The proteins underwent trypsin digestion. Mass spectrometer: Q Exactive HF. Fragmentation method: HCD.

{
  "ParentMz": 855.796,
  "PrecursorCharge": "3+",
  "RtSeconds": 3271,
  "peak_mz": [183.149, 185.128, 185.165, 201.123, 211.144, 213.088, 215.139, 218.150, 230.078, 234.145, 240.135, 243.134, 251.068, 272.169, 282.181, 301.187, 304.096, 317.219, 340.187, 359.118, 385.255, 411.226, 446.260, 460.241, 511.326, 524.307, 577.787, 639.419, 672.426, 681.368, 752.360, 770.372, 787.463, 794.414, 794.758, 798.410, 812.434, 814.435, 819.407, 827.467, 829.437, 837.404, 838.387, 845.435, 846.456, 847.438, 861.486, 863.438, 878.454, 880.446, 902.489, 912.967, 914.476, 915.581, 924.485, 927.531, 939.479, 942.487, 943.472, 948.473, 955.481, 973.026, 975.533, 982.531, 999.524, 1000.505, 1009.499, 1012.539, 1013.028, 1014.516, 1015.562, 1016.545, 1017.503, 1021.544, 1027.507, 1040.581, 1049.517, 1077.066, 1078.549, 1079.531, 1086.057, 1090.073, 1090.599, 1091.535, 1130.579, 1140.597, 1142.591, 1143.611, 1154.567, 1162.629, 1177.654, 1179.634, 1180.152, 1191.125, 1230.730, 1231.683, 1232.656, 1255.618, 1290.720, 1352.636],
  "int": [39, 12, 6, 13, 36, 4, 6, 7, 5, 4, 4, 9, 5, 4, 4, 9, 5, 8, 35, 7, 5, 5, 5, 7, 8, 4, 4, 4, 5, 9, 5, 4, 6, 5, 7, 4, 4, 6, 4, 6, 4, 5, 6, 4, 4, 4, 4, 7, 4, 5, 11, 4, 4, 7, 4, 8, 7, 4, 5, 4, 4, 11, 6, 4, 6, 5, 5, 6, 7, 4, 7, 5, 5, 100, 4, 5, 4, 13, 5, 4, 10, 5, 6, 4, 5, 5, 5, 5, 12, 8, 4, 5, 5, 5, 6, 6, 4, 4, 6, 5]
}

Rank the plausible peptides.
ALPLEPPNLNTDKFIDDLLEVAK
Probability correct: 99%

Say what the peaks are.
{"y(2)": 218.150, "y(3)": 317.219, "y(4)": 446.260, "y(6)": 672.426, "y(7)": 787.463, "y(8)": 902.489, "y(9)": 1015.562, "y(10)": 1162.629, "y(11)": 1290.720, "y(16)(2+)": 924.485, "y(17)(2+)": 973.026, "y(18)(2+)": 1021.544, "y(19)(2+)": 1086.057, "y(20)(2+)": 1142.591, "y(21)(2+)": 1191.125, "b(2)": 185.128, "b(3)": 282.181, "b(5)": 524.307, "y(2)-17": 201.123, "y(18)-18(2+)": 1012.539, "y(18)-17(2+)": 1013.028, "y(19)-18(2+)": 1077.066, "b(8)-18": 814.435, "b(9)-18": 927.531, "b(11)-17": 1143.611, "internal PLE": 340.187}